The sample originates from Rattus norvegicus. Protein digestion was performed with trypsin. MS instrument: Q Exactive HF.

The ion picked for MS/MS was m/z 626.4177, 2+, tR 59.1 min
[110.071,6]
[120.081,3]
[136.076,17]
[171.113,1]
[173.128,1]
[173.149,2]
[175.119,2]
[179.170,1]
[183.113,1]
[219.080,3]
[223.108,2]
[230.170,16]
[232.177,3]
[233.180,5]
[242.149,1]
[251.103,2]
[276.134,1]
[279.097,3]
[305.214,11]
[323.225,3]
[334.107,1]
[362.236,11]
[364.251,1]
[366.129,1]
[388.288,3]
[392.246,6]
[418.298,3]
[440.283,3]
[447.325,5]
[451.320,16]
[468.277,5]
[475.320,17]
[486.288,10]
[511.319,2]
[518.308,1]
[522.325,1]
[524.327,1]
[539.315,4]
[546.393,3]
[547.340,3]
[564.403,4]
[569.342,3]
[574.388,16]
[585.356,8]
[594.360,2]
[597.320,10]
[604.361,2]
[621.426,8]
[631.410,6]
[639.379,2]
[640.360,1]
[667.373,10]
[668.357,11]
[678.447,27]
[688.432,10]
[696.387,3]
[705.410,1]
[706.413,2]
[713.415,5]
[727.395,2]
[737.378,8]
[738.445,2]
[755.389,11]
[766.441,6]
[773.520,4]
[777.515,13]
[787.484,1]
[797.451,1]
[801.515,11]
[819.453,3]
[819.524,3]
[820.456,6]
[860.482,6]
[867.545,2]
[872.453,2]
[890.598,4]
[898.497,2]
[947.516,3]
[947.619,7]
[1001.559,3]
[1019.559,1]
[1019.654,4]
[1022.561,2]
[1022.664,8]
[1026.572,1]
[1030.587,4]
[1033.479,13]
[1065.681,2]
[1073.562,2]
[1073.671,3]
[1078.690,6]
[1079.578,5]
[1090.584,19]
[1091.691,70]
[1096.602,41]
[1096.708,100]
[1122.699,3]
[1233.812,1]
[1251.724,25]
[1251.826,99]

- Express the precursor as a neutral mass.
  1250.821 Da, obtained as 2 × (m/z − 1.00728).

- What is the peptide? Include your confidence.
  [TMTpro]-GLVGGLK[TMTpro]
Confidence in the match: very high, 99%
Also possible: none found

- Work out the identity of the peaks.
  cleaved tag	305.214
b1	362.236
a2	447.325
y1	451.320
b2	475.320
a3	546.393
y2	564.403
b3	574.388
y3	621.426
b4	631.410
y4	678.447
b5	688.432
a6	773.520
y5	777.515
b6	801.515
y6	890.598
p	1251.826